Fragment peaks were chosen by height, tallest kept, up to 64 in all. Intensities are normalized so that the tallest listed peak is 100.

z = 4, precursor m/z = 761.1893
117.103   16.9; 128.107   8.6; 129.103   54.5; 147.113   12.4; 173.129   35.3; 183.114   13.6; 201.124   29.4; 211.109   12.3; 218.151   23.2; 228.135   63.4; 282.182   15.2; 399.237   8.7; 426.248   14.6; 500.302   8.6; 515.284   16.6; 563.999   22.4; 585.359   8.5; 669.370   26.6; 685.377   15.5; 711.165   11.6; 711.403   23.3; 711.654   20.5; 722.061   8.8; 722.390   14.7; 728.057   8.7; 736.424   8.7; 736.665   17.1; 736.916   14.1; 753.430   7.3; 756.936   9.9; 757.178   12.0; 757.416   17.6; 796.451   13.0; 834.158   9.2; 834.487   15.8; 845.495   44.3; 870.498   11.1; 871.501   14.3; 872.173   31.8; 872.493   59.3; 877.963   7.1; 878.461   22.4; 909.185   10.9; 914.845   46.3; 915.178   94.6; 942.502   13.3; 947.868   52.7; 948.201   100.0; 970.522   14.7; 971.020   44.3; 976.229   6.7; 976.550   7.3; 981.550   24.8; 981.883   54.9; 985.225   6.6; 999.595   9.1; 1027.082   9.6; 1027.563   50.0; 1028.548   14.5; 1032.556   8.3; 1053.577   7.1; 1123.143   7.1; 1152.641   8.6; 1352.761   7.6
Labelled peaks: y16 2+ 845.495, a2 173.129, y24 3+ 872.173, b2 201.124, y7 669.370, b17 2+ 981.550, y16 3+ 563.999, y23 3+ isotope 834.487, b3-H2O 282.182, y4 426.248, b2-H2O 183.114, y26 4+ 711.165, prec-NH3 4+ 756.936, y23 3+ 834.158, y27 4+ 736.424, y8 2+ 399.237, b12 1352.761, b20 2+ 1123.143
Possible identities:
1. VTVQNLEVVRVDPERNLLAVKGSVPGPR (0.90)
Modified residues: none
Molecular formula: C133H229N41O40
Calculated mass: 3040.7146 Da
Error: +4.4 ppm
Matched intensity: 24%
Bonds covered: 9 of 27
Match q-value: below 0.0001
Protein match: Large ribosomal subunit protein uL3 (rplC, A0A1M6G7L0)
Residues whose order the peaks leave open: V3-Q4, L6-D12, P13-L17, L18-V20, G22-V24, P25-R28

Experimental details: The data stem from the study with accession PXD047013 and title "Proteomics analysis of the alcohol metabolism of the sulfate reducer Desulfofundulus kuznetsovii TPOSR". The biological material was derived from Desulfofundulus sp. TPOSR. Sample details: strain: TPOSR (DSM 110707); genome: GCF_011393055.1; material: cells; treatment: lactate (20 mM) as electron donor; time: mid-exponential phase. Cleavage enzyme: trypsin. The instrument in this experiment was Orbitrap Exploris 480; ions were fragmented by HCD.